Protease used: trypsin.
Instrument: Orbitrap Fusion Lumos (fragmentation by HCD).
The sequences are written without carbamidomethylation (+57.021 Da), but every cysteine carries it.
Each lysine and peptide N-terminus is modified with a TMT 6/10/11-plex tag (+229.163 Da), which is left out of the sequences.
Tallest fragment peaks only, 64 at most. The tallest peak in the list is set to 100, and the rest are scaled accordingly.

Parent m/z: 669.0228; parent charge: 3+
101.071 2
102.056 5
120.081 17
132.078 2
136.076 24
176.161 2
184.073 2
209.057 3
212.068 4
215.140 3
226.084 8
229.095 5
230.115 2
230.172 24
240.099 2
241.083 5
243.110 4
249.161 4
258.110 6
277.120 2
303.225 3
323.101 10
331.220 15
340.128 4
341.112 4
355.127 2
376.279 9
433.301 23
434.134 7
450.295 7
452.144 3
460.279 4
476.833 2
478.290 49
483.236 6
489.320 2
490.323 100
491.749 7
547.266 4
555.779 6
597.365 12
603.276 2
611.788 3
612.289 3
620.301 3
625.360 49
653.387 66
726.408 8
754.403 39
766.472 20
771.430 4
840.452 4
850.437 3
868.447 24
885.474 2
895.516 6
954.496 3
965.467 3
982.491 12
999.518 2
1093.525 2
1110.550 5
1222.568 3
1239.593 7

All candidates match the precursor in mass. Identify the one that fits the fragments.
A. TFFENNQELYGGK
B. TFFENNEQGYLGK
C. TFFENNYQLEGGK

A - TFFENNQELYGGK.

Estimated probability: 99%
Fragment matches: 101.071 = immonium Q, 102.056 = immonium E, 120.081 = immonium F, 136.076 = immonium Y, 229.095 = int(NN), 230.115 = int(QE-CO), 230.172 = cleaved tag, 240.099 = int(QE-H2O), 243.110 = int(NQ), 258.110 = int(QE), 277.120 = int(FE), 303.225 = a1, 331.220 = b1, 376.279 = y1, 433.301 = y2, 450.295 = a2, 460.279 = b2-H2O, 478.290 = b2, 490.323 = y3, 597.365 = a3, 625.360 = b3, 653.387 = y4, 726.408 = a4, 754.403 = b4, 766.472 = y5, 840.452 = a5, 850.437 = b5-H2O, 868.447 = b5, 895.516 = y6, 954.496 = a6, 965.467 = b6-NH3, 982.491 = b6, 1093.525 = b7-NH3, 1110.550 = b7, 1222.568 = b8-NH3, 1239.593 = b8